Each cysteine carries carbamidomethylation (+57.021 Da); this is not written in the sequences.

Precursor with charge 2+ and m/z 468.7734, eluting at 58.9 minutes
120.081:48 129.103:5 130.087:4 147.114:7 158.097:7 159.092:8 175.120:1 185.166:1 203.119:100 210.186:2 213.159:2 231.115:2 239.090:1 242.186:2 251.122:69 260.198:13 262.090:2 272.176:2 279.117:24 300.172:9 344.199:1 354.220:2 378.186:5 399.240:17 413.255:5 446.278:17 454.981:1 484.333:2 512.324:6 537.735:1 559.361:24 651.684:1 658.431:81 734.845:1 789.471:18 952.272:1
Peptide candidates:
* FMVLWLK | confident
Calculated monoisotopic mass: 935.5303 Da | Precursor error: +2.1 ppm | Matched intensity: 75% | Protein match: Chloride intracellular channel protein 1 (CLIC1, O00299) | Taxon: Homo sapiens | Measured neutral mass: 935.532 Da | Residues whose order the peaks leave open: none
Annotated peaks: y5 at 658.431; a2 at 251.122; immonium F at 120.081; b2 at 279.117; y4 at 559.361; y6 at 789.471; y3 at 446.278; internal-VLW at 399.240; y2 at 260.198; internal-LW at 300.172; immonium W at 159.092; y1 at 147.114; internal-VLWL at 512.324; y1-H2O at 129.103; internal-LWL at 413.255; b3 at 378.186; y1-NH3 at 130.087; internal-MV at 231.115; internal-VL at 213.159; internal-LW-CO at 272.176; y2-H2O at 242.186; internal-MVL at 344.199; internal-VL-CO at 185.166

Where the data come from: The sample is from Homo sapiens. Dissociation method: HCD.